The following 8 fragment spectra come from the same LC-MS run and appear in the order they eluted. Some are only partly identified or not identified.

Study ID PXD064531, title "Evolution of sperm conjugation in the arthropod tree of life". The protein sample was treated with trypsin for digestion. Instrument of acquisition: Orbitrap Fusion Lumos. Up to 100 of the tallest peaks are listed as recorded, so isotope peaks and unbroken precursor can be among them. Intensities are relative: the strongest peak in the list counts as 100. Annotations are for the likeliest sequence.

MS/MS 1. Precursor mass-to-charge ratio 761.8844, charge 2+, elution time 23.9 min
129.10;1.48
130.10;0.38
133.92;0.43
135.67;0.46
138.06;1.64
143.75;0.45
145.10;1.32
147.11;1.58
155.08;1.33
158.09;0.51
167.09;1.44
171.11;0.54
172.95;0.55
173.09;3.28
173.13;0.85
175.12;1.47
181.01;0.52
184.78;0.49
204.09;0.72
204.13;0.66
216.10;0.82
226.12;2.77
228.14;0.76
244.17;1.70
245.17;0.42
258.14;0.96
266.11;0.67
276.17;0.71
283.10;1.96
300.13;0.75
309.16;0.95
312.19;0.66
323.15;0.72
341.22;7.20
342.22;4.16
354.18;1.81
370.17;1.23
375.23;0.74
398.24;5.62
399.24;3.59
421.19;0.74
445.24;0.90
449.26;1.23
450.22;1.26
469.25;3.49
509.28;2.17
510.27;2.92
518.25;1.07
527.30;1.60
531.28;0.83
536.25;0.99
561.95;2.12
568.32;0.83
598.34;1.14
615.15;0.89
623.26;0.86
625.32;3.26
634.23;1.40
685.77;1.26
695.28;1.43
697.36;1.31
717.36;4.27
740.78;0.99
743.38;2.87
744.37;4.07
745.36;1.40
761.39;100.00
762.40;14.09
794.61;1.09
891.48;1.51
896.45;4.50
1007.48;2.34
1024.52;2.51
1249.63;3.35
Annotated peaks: 147.11 y1, 469.25 y3, 568.32 y4, 697.36 y5, 896.45 y7, 1024.52 y8, 1249.63 y10, 625.32 y10^2+, 173.09 b2, 258.14 y2-NH3, 1007.48 y8-NH3, 155.08 b2-H2O, 145.10 a2, 354.18 internal-PQQ
Sequences that fit:
1. TATPQQAQEVH(cam)QK, 0.75
2. another sequence or form, 0.25

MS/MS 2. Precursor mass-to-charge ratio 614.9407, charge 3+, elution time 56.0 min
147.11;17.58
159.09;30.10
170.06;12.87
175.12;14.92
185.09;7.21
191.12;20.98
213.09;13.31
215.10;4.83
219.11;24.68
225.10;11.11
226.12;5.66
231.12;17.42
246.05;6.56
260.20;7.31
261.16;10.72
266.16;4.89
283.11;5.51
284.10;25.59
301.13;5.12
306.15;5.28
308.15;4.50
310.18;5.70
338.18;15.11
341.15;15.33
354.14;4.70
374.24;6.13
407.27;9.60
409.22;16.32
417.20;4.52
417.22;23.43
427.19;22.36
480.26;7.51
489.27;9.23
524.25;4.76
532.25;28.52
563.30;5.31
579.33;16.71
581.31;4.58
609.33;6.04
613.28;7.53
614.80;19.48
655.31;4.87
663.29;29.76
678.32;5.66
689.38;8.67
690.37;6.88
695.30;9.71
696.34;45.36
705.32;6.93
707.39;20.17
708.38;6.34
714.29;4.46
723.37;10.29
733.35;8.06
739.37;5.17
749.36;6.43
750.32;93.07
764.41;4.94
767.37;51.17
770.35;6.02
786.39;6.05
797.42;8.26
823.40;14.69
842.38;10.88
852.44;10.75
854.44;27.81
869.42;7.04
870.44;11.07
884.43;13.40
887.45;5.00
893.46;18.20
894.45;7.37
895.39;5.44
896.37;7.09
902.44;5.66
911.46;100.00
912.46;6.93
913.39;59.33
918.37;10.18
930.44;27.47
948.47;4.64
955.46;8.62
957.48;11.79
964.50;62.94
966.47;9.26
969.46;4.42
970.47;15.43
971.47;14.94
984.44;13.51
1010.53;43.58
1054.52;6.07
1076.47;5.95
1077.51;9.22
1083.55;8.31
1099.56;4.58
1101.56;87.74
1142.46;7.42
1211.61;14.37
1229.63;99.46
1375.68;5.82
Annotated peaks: 175.12 y1, 417.22 y3, 532.25 y4, 663.29 y5, 750.32 y6, 913.39 y7, 225.10 b2, 338.18 b3, 409.22 b4, 480.26 b5, 581.31 b6, 696.34 b7, 767.37 b8, 930.44 b9, 896.37 y7-NH3, 563.30 b6-H2O, 678.32 b7-H2O, 749.36 b8-H2O, 902.44 a9
Sequences that fit:
1. SHLAATDAYYSMDNQR, 0.99

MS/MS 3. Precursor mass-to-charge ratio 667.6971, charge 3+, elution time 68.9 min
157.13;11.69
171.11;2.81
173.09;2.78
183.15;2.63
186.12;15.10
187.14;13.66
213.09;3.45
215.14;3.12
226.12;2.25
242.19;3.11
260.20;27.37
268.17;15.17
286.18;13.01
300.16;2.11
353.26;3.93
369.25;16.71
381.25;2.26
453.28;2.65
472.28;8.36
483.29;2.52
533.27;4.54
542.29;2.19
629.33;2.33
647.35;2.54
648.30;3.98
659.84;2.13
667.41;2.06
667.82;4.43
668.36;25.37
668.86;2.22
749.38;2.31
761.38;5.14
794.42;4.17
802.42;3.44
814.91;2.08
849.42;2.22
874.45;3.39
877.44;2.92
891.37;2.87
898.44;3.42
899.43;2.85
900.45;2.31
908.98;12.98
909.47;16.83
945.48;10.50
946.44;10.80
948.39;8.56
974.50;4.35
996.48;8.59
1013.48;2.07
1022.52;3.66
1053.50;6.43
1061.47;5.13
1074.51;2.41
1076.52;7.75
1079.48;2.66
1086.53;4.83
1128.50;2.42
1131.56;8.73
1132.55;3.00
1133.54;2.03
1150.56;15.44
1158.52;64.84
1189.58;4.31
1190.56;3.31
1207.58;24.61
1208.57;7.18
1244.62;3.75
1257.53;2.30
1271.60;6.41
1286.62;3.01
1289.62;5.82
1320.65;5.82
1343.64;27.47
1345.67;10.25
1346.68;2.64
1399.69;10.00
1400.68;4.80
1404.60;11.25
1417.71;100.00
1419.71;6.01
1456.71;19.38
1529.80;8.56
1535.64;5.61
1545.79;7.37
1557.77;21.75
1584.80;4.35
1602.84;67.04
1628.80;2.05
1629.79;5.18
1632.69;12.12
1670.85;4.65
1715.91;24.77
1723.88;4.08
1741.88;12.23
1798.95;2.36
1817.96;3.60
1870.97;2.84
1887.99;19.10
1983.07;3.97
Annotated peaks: no ion series assigned
Sequences that fit: unknown

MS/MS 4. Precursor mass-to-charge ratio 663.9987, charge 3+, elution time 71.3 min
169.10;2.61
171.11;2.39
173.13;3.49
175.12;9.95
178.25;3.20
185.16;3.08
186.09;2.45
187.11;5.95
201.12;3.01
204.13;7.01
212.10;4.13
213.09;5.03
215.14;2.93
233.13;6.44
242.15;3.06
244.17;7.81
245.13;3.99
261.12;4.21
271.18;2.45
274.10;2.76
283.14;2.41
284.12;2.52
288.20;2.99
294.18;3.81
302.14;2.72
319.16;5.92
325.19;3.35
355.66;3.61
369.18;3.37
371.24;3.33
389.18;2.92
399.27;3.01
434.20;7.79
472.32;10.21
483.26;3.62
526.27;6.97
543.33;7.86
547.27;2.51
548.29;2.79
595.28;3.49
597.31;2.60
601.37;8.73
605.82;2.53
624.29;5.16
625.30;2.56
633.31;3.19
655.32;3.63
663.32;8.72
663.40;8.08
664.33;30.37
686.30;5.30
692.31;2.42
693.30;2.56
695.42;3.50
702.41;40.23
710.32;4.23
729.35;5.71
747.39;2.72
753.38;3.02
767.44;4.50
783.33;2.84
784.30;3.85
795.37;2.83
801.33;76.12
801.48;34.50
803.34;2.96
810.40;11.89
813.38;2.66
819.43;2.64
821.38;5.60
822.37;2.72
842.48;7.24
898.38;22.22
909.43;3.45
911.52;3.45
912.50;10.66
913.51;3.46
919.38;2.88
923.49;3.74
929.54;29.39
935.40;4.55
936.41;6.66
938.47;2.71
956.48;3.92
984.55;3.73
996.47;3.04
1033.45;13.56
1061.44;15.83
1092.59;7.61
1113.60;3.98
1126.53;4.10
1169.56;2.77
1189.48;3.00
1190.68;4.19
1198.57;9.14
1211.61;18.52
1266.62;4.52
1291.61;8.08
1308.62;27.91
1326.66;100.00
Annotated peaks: 288.20 y2, 472.32 y4, 601.37 y5, 702.41 y6, 801.48 y7, 929.54 y8, 1092.59 y9, 325.19 b3, 526.27 b5, 686.30 b6, 801.33 b7, 898.38 b8, 1061.44 b9, 271.18 y2-NH3, 911.52 y8-H2O, 912.50 y8-NH3, 784.30 b7-NH3, 1033.45 a9, 913.51 y8-NH3 iso1
Sequences that fit:
1. RPASNC(cam)DPYQVTEAIVR(me), 0.55
2. another sequence or form, 0.45

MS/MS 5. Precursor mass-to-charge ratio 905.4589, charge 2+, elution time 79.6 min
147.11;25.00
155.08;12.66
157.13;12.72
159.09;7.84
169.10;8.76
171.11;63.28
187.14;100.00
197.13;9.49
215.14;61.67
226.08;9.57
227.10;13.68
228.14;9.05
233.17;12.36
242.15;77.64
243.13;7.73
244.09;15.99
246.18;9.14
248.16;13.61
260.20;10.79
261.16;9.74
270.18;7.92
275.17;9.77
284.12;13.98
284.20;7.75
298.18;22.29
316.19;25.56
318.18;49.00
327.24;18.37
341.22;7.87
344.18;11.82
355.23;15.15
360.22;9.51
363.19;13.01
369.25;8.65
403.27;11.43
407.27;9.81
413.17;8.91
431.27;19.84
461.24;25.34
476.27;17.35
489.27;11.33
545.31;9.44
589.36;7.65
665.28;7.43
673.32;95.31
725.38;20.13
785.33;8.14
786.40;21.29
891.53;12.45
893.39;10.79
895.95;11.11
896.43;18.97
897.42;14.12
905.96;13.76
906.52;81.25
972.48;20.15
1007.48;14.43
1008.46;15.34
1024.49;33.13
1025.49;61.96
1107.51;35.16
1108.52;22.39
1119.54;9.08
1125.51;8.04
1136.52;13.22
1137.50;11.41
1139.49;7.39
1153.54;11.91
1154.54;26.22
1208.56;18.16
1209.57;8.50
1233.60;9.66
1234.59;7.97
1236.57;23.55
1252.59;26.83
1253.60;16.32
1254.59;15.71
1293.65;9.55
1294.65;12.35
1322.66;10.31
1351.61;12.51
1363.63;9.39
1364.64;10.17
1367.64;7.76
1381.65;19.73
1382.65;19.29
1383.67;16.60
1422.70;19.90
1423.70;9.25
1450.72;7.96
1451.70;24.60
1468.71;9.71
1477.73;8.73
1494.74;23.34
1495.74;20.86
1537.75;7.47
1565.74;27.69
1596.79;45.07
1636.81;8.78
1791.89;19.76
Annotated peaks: 147.11 y1, 246.18 y2, 360.22 y3, 489.27 y4, 1024.49 y9, 1153.54 y10, 1252.59 y11, 1381.65 y12, 1494.74 y13, 215.14 b2, 316.19 b3, 1107.51 b10, 1208.56 b11, 1136.52 y10-NH3, 1234.59 y11-H2O, 1363.63 y12-H2O, 197.13 b2-H2O, 298.18 b3-H2O, 187.14 a2, 344.18 internal-TLE, 665.28 internal-PSD(na)TIE, 1108.52 b10 iso1, 1209.57 b11 iso1, 1253.60 y11 iso1, 1364.64 y12-H2O iso1, 1382.65 y12 iso1, 1383.67 y12 iso2, 1495.74 y13 iso1
Sequences that fit:
1. TITLEVEPSDTIENVK and a sodium ion in place of a proton (+21.982 Da), position not fixed by the fragments, 0.90

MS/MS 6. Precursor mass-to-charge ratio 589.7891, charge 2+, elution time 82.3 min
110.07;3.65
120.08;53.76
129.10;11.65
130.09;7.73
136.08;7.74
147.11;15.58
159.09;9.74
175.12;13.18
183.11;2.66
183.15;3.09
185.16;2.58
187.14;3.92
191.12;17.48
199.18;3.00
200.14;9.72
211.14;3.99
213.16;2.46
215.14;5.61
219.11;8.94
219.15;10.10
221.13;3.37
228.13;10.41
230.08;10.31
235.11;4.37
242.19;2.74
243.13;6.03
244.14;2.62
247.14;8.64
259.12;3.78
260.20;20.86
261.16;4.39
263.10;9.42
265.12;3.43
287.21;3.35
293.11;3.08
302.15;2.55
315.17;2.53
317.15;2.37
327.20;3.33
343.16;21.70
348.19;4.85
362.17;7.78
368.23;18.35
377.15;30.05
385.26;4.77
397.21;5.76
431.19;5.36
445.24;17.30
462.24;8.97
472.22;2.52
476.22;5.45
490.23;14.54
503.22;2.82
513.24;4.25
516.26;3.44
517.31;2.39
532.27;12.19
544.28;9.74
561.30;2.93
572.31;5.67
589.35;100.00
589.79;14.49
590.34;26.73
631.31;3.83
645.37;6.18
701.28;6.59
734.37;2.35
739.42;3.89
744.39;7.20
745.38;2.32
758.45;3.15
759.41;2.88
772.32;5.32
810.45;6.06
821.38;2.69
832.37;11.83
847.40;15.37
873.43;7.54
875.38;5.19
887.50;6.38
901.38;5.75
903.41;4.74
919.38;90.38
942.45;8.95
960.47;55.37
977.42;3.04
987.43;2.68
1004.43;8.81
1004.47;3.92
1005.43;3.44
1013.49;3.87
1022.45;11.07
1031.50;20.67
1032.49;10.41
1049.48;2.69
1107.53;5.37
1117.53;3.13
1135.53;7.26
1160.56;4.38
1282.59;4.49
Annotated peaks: 147.11 y1, 260.20 y2, 397.21 y3, 544.28 y4, 631.31 y5, 744.39 y6, 873.43 y7, 960.47 y8, 1031.50 y9, 516.26 y9^2+, 219.11 b2, 919.38 b8, 129.10 y1-H2O, 130.09 y1-NH3, 242.19 y2-H2O, 942.45 y8-H2O, 472.22 y8-NH3^2+, 1013.49 y9-H2O, 901.38 b8-H2O, 191.12 a2, 589.79 p^2+, 215.14 internal-EI-CO, 235.11 internal-SF, 243.13 internal-EI, 120.08 imm. F
Sequences that fit:
1. FASEISFDLK with a sodium ion in place of a proton (+21.982 Da); the site is not settled, 0.90

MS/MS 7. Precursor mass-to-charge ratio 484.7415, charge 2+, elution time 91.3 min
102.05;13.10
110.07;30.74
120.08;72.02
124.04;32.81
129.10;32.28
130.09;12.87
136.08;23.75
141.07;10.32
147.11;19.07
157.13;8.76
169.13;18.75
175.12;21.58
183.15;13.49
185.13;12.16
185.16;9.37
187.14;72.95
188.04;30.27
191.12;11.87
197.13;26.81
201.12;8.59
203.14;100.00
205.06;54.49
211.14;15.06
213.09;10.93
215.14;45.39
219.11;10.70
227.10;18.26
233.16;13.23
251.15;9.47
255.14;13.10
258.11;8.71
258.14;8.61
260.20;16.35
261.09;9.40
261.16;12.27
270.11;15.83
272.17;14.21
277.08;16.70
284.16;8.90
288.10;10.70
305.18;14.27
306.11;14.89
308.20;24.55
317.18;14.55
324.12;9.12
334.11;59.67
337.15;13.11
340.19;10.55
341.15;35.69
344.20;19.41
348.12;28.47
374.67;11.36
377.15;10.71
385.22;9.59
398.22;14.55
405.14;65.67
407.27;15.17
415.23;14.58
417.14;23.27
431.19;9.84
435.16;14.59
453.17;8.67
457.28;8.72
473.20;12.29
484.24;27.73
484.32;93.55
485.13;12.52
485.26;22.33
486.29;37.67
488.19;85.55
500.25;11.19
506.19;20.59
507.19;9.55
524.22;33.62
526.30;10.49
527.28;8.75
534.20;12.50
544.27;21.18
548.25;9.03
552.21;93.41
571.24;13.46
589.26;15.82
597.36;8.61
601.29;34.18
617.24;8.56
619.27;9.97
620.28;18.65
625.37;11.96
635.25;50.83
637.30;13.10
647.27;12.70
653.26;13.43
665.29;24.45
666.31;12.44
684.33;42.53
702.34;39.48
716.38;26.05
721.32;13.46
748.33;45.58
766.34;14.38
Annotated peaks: 203.14 y2, 205.06 b2, 334.11 b3, 405.14 b4, 552.21 b5, 665.29 b6, 766.34 b7, 185.13 y2-H2O, 141.07 b2-CH4SO, 270.11 b3-CH4SO, 341.15 b4-CH4SO, 534.20 b5-H2O, 702.34 b7-CH4SO, 748.33 b7-H2O, 306.11 a3, 377.15 a4, 524.22 a5, 637.30 a6, 348.12 internal-M(ox)EA, 102.05 imm. E, 120.08 imm. F
Sequences that fit:
1. GM(ox)EAFLTIA, 0.99

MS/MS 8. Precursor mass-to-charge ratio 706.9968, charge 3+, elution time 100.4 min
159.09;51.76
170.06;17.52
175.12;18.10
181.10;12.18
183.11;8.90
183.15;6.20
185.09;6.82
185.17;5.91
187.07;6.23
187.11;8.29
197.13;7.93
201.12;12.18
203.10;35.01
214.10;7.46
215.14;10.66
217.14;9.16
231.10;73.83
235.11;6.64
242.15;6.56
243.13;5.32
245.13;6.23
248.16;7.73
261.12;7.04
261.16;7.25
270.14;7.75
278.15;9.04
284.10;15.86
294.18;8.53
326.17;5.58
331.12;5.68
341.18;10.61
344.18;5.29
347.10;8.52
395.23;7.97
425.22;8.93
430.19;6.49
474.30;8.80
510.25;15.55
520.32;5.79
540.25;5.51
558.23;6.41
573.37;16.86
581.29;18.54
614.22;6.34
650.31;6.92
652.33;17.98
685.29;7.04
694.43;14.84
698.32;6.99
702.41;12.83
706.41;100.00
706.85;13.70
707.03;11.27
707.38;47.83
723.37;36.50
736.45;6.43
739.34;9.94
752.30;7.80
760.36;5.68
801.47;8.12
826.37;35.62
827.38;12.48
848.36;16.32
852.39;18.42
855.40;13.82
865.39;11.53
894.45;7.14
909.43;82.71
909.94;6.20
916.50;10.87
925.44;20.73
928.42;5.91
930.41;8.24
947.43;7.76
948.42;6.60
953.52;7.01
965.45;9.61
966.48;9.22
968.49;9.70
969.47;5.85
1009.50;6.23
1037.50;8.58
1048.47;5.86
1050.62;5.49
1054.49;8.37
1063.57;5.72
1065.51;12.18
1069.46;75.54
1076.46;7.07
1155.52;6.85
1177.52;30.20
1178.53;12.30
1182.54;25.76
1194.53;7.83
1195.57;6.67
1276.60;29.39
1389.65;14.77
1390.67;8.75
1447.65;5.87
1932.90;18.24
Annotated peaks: no ion series assigned
Sequences that fit: no confident match